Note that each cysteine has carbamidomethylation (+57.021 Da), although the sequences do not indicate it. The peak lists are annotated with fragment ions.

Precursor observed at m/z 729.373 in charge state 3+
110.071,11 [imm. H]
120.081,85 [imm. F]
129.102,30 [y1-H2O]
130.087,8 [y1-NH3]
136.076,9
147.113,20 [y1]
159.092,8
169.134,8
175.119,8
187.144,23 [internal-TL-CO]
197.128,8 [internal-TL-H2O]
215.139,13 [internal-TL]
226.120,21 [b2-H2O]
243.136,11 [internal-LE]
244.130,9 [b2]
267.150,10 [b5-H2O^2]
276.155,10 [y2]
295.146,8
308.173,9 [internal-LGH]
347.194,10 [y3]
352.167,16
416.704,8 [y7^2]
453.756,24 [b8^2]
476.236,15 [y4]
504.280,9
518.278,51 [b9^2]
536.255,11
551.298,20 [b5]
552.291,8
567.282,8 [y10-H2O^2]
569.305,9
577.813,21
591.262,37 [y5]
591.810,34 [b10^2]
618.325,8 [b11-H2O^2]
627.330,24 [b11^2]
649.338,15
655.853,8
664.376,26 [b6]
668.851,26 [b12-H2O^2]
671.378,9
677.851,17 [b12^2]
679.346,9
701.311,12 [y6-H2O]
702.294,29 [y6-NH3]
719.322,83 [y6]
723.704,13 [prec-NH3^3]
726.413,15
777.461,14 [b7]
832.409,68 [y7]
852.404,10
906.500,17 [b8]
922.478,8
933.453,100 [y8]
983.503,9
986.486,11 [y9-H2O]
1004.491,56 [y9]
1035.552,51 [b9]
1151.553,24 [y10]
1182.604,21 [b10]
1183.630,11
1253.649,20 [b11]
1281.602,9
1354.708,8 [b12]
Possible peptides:
1. DKLGHILEEFATLQDEAEK	0.99
Modified residues: none
Molecular formula: C96H152N24O34
Calculated monoisotopic mass: 2185.0903 Da
Share of listed intensity explained: 83%
Backbone bonds with an ion: 15 of 18
From protein: N-alpha-acetyltransferase 35, NatC auxiliary subunit (Naa35, Q6PHQ8)
Protein positions: 448-466
Order taken from the database: D1-K2, L3-H5

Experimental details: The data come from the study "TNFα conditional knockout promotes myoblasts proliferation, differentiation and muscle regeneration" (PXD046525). This one is from Mus musculus. Sample details: material: primary myoblasts; genotype: floxed control (Tnf flox); time: 2 days differentiation; extract: nuclear protein fraction. Enzyme: trypsin. The instrument was Orbitrap Exploris 480, and the fragmentation method was HCD.